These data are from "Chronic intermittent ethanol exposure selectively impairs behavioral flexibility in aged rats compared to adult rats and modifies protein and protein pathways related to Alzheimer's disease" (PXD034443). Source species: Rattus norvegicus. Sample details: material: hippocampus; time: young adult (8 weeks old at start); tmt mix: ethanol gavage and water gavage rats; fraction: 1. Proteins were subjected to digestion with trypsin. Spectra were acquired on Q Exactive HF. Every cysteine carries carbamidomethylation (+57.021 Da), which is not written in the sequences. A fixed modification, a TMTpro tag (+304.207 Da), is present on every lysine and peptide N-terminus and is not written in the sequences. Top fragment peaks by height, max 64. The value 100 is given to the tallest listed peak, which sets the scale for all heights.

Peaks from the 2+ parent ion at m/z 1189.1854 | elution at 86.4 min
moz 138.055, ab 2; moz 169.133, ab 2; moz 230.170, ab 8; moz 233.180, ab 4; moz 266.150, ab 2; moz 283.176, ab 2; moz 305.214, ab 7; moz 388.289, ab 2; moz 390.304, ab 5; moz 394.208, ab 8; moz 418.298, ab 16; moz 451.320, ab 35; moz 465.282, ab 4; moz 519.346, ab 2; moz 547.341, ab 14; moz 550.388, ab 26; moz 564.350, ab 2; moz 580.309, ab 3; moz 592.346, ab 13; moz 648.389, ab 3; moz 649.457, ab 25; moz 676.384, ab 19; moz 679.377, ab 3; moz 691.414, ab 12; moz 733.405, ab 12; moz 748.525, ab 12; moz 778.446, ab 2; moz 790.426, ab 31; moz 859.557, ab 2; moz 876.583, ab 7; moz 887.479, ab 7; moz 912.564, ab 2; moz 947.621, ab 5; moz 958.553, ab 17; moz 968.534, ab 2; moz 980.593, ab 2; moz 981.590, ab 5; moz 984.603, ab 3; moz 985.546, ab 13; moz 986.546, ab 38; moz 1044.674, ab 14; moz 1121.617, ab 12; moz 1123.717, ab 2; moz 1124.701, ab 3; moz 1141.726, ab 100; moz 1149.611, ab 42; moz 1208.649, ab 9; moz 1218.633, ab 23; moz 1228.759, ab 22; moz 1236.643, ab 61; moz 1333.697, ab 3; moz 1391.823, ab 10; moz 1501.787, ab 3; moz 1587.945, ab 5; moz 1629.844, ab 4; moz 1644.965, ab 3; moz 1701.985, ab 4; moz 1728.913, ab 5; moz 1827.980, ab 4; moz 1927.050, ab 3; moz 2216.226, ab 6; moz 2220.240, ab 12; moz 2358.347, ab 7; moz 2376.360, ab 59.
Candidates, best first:
- LEEGGPVYSPPAQVVVK | firm
Modified residues: only the fixed ones
Intensity explained: 80%
Cleavages seen: 16 of 16
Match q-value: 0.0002
Protein: Mitochondrial proton/calcium exchanger protein (Letm1, Q5XIN6)
Taxon: Rattus norvegicus
Order not shown by the fragments: none
Assignments:
moz 138.055, ab 2, assignment none; moz 169.133, ab 2, assignment none; moz 230.170, ab 8, assignment none; moz 233.180, ab 4, assignment none; moz 266.150, ab 2, assignment internal PPA; moz 283.176, ab 2, assignment none; moz 305.214, ab 7, assignment tag ion; moz 388.289, ab 2, assignment none; moz 390.304, ab 5, assignment a1; moz 394.208, ab 8, assignment internal PPAQ; moz 418.298, ab 16, assignment b1; moz 451.320, ab 35, assignment y1; moz 465.282, ab 4, assignment none; moz 519.346, ab 2, assignment a2; moz 547.341, ab 14, assignment b2; moz 550.388, ab 26, assignment y2; moz 564.350, ab 2, assignment none; moz 580.309, ab 3, assignment none; moz 592.346, ab 13, assignment internal PPAQVV; moz 648.389, ab 3, assignment a3; moz 649.457, ab 25, assignment y3; moz 676.384, ab 19, assignment b3; moz 679.377, ab 3, assignment none; moz 691.414, ab 12, assignment none; moz 733.405, ab 12, assignment b4; moz 748.525, ab 12, assignment y4; moz 778.446, ab 2, assignment none; moz 790.426, ab 31, assignment b5; moz 859.557, ab 2, assignment y5-NH3; moz 876.583, ab 7, assignment y5; moz 887.479, ab 7, assignment b6; moz 912.564, ab 2, assignment none; moz 947.621, ab 5, assignment y6; moz 958.553, ab 17, assignment a7; moz 968.534, ab 2, assignment b7-H2O; moz 980.593, ab 2, assignment none; moz 981.590, ab 5, assignment none; moz 984.603, ab 3, assignment none; moz 985.546, ab 13, assignment none; moz 986.546, ab 38, assignment b7; moz 1044.674, ab 14, assignment y7; moz 1121.617, ab 12, assignment a8; moz 1123.717, ab 2, assignment none; moz 1124.701, ab 3, assignment y8-NH3; moz 1141.726, ab 100, assignment y8; moz 1149.611, ab 42, assignment b8; moz 1208.649, ab 9, assignment a9; moz 1218.633, ab 23, assignment b9-H2O; moz 1228.759, ab 22, assignment y9; moz 1236.643, ab 61, assignment b9; moz 1333.697, ab 3, assignment b10; moz 1391.823, ab 10, assignment y10; moz 1501.787, ab 3, assignment b12; moz 1587.945, ab 5, assignment y12; moz 1629.844, ab 4, assignment b13; moz 1644.965, ab 3, assignment y13; moz 1701.985, ab 4, assignment y14; moz 1728.913, ab 5, assignment b14; moz 1827.980, ab 4, assignment b15; moz 1927.050, ab 3, assignment b16; moz 2216.226, ab 6, assignment none; moz 2220.240, ab 12, assignment none; moz 2358.347, ab 7, assignment none; moz 2376.360, ab 59, assignment none.